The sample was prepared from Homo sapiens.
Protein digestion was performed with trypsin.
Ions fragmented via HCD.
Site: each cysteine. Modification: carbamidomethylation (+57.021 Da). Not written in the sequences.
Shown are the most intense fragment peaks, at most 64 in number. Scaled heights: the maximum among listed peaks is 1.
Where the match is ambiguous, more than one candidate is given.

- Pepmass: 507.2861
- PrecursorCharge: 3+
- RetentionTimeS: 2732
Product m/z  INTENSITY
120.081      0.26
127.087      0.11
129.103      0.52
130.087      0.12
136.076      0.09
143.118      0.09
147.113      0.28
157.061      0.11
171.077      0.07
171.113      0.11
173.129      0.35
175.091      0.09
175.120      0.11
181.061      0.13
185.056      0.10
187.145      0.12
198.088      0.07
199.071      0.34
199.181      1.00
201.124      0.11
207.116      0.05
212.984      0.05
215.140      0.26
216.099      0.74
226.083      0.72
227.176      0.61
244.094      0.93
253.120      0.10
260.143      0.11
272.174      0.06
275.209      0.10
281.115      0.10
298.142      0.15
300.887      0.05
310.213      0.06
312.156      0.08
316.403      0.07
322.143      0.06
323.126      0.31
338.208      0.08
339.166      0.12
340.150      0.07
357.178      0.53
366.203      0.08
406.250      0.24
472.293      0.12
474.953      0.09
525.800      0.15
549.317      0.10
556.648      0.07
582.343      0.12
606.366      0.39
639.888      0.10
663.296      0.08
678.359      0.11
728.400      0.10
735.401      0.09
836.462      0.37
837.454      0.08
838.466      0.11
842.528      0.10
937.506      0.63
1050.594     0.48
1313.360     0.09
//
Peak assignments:
129.103: y1-H2O
130.087: y1-NH3
147.113: y1
173.129: int SI-CO
187.145: int LT-CO
199.181: int LI-CO
201.124: int SI
215.140: int LT
216.099: a2
226.083: b2-H2O
227.176: int LI
244.094: b2
260.143: int MK
275.209: y2
339.166: b3-H2O
340.150: b3-NH3
357.178: b3
406.250: y3
525.800: y9++
582.343: y10++
606.366: y5
836.462: y7
937.506: y8
1050.594: y9
ID: NELILTTESIMKK 0.99
Elemental formula: C66H118N16O22S
Calculated monoisotopic mass: 1518.8327 Da
Matched intensity: 68%
Cleavages seen: 9 of 12
Residues whose order the peaks leave open: N1-E2, T7-E8, S9-I10